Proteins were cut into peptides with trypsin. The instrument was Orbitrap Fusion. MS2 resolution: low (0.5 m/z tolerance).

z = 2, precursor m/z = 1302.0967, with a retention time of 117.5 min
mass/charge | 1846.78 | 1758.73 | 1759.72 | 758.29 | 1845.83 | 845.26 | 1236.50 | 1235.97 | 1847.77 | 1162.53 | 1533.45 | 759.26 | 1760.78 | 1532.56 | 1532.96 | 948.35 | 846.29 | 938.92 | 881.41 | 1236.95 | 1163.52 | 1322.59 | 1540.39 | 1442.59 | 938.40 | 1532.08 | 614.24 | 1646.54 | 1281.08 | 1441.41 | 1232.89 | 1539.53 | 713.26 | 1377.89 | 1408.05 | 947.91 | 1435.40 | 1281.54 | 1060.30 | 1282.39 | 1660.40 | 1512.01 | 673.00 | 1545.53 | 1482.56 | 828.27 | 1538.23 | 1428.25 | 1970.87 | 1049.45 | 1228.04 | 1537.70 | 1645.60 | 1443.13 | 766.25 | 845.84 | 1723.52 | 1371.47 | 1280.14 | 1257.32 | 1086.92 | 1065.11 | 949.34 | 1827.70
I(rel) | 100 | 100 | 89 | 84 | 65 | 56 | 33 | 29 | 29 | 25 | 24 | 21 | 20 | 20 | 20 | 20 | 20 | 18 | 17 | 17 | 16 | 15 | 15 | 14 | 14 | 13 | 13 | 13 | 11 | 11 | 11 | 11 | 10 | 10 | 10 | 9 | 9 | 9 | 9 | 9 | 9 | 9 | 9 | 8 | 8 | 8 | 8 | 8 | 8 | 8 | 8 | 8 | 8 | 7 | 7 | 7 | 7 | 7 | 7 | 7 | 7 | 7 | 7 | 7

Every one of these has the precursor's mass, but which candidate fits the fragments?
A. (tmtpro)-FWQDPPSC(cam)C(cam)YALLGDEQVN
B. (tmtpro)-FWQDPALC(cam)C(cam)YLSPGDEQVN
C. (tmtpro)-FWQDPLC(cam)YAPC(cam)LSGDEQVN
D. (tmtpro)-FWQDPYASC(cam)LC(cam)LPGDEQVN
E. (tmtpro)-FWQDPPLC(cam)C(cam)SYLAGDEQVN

B, i.e. (tmtpro)-FWQDPALC(cam)C(cam)YLSPGDEQVN.

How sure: high, 99%
Identified fragments:
m/z 758.29: y7
m/z 759.26: y7 isotope
m/z 766.25: b3
m/z 828.27: y8-NH3
m/z 845.26: y8
m/z 881.41: b4
m/z 1049.45: b6
m/z 1162.53: b7
m/z 1163.52: b7 isotope
m/z 1281.54: y11
m/z 1282.39: y11 isotope
m/z 1322.59: b8
m/z 1441.41: y12
m/z 1482.56: b9
m/z 1537.70: y13-NH3
m/z 1645.60: b10
m/z 1758.73: b11
m/z 1759.72: b11 isotope
m/z 1827.70: b12-H2O
m/z 1845.83: b12